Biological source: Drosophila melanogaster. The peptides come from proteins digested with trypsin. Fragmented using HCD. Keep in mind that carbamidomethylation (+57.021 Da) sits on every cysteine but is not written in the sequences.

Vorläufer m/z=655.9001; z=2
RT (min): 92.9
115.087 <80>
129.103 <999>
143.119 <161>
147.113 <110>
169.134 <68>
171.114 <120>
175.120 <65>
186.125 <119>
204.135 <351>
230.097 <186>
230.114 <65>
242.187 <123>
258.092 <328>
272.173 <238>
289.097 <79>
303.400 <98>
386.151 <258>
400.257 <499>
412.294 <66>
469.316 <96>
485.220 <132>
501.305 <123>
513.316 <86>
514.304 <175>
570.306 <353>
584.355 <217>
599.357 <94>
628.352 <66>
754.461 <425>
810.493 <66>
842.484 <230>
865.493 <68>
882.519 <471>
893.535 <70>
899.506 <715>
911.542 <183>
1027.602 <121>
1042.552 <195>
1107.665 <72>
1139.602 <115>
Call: IGLKGPLMTPVGK 99%
Chemical formula: C60H107N15O15S
Share of listed intensity explained: 56%
Bond coverage: 9 of 12
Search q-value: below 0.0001
Protein match: Probable isocitrate dehydrogenase [NAD] subunit alpha, mitochondrial (Idh3a, Q9VWH4)
Location: 109-121
Measured neutral mass: 1309.786 Da
Residues whose order the peaks leave open: P6-M8, P10-V11
Fragment matches:
115.087 <80> [?]
129.103 <999> [y1-H2O+]
143.119 <161> [a2+]
147.113 <110> [y1+]
169.134 <68> [?]
171.114 <120> [b2+]
175.120 <65> [?]
186.125 <119> [y2-H2O+]
204.135 <351> [y2+]
230.097 <186> [?]
230.114 <65> [?]
242.187 <123> [LK internal]
258.092 <328> [?]
272.173 <238> [?]
289.097 <79> [?]
303.400 <98> [?]
386.151 <258> [?]
400.257 <499> [y4+]
412.294 <66> [b4+]
469.316 <96> [b5+]
485.220 <132> [?]
501.305 <123> [y5+]
513.316 <86> [?]
514.304 <175> [y10++]
570.306 <353> [?]
584.355 <217> [?]
599.357 <94> [y12++]
628.352 <66> [?]
754.461 <425> [?]
810.493 <66> [b8+]
842.484 <230> [y8+]
865.493 <68> [?]
882.519 <471> [?]
893.535 <70> [b9-H2O+]
899.506 <715> [y9+]
911.542 <183> [b9+]
1027.602 <121> [y10+]
1042.552 <195> [?]
1107.665 <72> [b11+]
1139.602 <115> [?]